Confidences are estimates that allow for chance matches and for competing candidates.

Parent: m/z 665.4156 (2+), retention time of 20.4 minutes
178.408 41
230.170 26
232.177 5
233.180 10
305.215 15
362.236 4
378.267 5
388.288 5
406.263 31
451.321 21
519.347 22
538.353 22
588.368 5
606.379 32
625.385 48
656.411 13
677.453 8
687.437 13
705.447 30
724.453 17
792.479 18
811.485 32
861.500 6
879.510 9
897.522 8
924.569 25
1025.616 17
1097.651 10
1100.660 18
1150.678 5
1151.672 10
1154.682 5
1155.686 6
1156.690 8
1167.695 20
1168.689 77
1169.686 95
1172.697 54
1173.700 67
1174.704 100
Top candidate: [TMTpro]-TLSVSSK[TMTpro] [confident, 99%]
Elemental formula: C46[13C]14H106N10[15N]4O18
Mass error: +0.4 ppm
Matched intensity: 39%
Protein: Proline-, glutamic acid- and leucine-rich protein 1 (PELP1, Q8IZL8)
Precursor neutral mass: 1328.817 Da
Order taken from the database: none
Peak labels:
178.408 41 none
230.170 26 none
232.177 5 none
233.180 10 none
305.215 15 intact tag
362.236 4 none
378.267 5 a1
388.288 5 none
406.263 31 b1
451.321 21 y1
519.347 22 b2
538.353 22 y2
588.368 5 b3-H2O
606.379 32 b3
625.385 48 y3
656.411 13 parent-H2O²⁺
677.453 8 a4
687.437 13 b4-H2O
705.447 30 b4
724.453 17 y4
792.479 18 b5
811.485 32 y5
861.500 6 b6-H2O
879.510 9 b6
897.522 8 none
924.569 25 y6
1025.616 17 none
1097.651 10 none
1100.660 18 none
1150.678 5 none
1151.672 10 none
1154.682 5 none
1155.686 6 none
1156.690 8 none
1167.695 20 none
1168.689 77 none
1169.686 95 none
1172.697 54 none
1173.700 67 none
1174.704 100 none

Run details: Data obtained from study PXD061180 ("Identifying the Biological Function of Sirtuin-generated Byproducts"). Species: Homo sapiens. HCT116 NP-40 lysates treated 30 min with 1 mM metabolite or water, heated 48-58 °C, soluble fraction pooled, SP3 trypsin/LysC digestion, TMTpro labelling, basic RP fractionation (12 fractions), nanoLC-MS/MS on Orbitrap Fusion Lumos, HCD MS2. The sample: strain: HCT116; material: cell lysate; extract: soluble fraction after 48-58 °C heat gradient; multiplexed treatments: water control, O-acetyl-ADP-ribose, ADP-ribose, nicotinamide, NAD, AMP (1 mM each). Cleavage enzyme: trypsin. MS instrument: Orbitrap Fusion Lumos | fragmentation: HCD.